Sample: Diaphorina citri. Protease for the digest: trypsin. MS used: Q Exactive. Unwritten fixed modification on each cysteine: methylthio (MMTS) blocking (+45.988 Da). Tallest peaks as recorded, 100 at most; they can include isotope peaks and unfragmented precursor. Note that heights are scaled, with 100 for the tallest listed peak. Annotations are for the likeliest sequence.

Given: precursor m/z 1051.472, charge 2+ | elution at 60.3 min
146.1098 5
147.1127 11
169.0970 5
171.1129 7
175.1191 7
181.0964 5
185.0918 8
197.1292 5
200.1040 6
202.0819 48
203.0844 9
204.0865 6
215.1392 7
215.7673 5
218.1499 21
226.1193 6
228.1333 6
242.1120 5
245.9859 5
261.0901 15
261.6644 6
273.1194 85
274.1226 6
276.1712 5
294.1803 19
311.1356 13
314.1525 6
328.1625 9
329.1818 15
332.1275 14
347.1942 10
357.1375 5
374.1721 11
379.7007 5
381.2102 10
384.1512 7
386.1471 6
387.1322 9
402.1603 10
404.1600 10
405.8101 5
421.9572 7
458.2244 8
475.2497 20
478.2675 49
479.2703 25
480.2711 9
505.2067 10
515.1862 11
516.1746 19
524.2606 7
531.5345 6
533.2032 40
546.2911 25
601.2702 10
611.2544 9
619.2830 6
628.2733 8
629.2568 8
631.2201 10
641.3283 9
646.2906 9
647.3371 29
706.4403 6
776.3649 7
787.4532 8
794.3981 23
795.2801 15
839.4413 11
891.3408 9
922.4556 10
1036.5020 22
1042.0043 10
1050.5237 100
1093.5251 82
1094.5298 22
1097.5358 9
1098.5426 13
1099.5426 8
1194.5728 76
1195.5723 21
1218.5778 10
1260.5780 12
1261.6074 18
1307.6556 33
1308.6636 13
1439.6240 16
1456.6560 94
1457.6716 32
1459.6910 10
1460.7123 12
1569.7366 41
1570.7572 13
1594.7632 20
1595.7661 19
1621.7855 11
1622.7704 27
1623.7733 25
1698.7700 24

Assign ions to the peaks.
147.11 y1, 218.15 y2, 347.19 y3, 475.25 y4, 546.29 y5, 647.34 y6, 794.40 y7, 922.46 y8, 1036.50 y9, 1093.53 y10, 1194.57 y11, 1307.66 y12, 1456.66 y13, 1569.74 y14, 1698.77 y15, 202.08 b2, 273.12 b3, 404.16 b4, 533.20 b5, 646.29 b6, 795.28 b7, 329.18 y3-H2O, 458.22 y4-NH3, 1439.62 y13-NH3, 776.36 y14-H2O++, 386.15 b4-H2O, 387.13 b4-NH3, 515.19 b5-H2O, 516.17 b5-NH3, 628.27 b6-H2O, 629.26 b6-NH3, 891.34 b8-NH3, 505.21 a5, 197.13 int LT-H2O, 200.10 int AQ, 203.08 int AM, 215.14 int LT, 261.09 int ME, 332.13 int AME, 374.17 int MEI, 274.12 b3 M+1, 1094.53 y10 M+1, 1195.57 y11 M+1, 1308.66 y12 M+1, 1457.67 y13 M+1

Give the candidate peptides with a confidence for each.
SNAMEICLTGNQFTAQEAK (prob. 99%)
Probably co-isolated: GFYRPFISEYPTYPSFK/2 at m/z 1050.02, with 294.18 y2, 381.21 y3, 478.27 y4, 524.26 b4, 641.33 y5, 1097.54 b9